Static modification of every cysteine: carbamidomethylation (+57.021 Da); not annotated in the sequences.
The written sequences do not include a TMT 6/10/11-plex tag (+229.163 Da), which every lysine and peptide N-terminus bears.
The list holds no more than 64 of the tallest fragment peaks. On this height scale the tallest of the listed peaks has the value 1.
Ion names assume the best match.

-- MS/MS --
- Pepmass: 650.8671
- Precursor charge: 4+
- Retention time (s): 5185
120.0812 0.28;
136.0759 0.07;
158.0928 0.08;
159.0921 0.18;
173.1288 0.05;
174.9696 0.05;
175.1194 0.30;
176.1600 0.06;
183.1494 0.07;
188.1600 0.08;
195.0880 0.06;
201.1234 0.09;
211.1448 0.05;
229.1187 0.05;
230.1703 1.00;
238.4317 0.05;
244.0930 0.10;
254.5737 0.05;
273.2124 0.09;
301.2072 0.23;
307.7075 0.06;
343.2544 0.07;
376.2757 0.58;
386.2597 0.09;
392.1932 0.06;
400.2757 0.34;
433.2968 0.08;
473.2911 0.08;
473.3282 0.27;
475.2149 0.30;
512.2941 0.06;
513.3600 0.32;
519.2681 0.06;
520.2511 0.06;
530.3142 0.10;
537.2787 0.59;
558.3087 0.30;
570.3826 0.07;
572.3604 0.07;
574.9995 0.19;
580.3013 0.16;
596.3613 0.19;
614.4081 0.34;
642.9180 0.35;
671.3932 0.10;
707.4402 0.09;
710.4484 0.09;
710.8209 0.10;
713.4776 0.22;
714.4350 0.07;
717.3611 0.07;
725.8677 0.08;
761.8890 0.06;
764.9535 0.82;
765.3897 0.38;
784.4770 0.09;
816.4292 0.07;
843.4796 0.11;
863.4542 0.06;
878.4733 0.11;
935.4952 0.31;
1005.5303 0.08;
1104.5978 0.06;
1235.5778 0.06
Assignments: 175.1194 y1 +R; 537.2787 y4 +QFS; 765.3897 y6 +LD; 878.4733 y7 +I; 935.4952 y8 +G; 301.2072 b1 +A; 400.2757 b2 +V; 513.3600 b3 +L; 614.4081 b4 +T; 713.4776 b5 +V; 642.9180 b8^2+ +VKD; 707.4402 b9^2+ +E; 764.9535 b10^2+ +D; 574.9995 b12^3+ +HG; 158.0928 y1-NH3; 392.1932 y3-NH3; 519.2681 y4-H2O; 520.2511 y4-NH3; 273.2124 a1; 173.1288 internal TV-CO; 195.0880 internal HG; 201.1234 internal TV; 229.1187 internal LD; 244.0930 internal DQ; 473.2911 internal KD; 572.3604 internal VKD; 717.3611 internal KDED; 120.0812 imm. F; 230.1703 intact tag
Matches:
#1 AVLTVVKDEDHGILDQFSR (0.99)
Mods: only the fixed ones
Elemental formula: C110[13C]8H192N28[15N]2O35
Calculated mass: 2599.4375 Da
Bonds covered: 13 of 18
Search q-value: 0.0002
Protein match: PALM2-AKAP2 fusion protein (Pakap, O54931)
Protein positions: 659-677
Observed mass: 2599.439 Da
Residues whose order the peaks leave open: V6-D8, L14-D15, Q16-S18

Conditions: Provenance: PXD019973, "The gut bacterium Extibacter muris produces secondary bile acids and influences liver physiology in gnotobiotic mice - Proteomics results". Source organism: Mus musculus. Recorded for this sample: material: liver. Peptides were generated by digestion with trypsin. Acquisition was done on Q Exactive HF.